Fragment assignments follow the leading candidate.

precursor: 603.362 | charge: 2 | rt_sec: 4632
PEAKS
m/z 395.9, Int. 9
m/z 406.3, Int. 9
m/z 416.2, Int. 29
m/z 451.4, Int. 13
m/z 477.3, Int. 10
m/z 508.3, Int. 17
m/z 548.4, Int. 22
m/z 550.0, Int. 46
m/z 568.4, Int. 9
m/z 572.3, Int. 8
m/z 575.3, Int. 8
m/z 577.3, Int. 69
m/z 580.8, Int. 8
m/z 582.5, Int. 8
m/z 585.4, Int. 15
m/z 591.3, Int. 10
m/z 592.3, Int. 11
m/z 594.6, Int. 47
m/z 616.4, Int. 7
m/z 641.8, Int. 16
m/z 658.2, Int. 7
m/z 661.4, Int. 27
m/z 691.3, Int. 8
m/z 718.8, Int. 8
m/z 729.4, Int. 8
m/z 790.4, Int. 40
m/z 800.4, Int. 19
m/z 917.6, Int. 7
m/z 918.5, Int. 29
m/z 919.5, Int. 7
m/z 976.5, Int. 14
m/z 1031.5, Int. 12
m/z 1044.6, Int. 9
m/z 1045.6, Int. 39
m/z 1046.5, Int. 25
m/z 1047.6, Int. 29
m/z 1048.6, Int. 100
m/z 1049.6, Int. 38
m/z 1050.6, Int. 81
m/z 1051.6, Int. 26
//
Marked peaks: 416.2 [y3]; 658.2 [y5]; 729.4 [y6]; 800.4 [y7]; 406.3 [b1]; 477.3 [b2]; 548.4 [b3]; 661.4 [b4]; 790.4 [b5]; 918.5 [b6]; 1031.5 [b7]; 594.6 [prec-H2O++]; 919.5 [b6 isotope]
Proposed peptide: [TMTpro]-TAALEQLR
Confidence: 99%
Modified residues: a TMTpro tag on the N-terminus; Calculated mass: 1204.7100 Da; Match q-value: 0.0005; Neutral mass: 1204.709 Da

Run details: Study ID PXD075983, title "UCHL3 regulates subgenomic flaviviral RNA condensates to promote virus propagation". Origin (species): Homo sapiens. The sample: strain: HEK293; material: streptavidin pulldown of cell lysate; extract: biotinylated proteins (BASU proximity labelling, streptavidin enrichment); mixed conditions: ZIKV sfRNA-BoxB or control RNA motif, Zika virus or mock infection. Protease for the digest: trypsin. MS/MS on Q Exactive HF, fragmentation by CID. Fragment masses are of low resolution, good to about 0.5 m/z.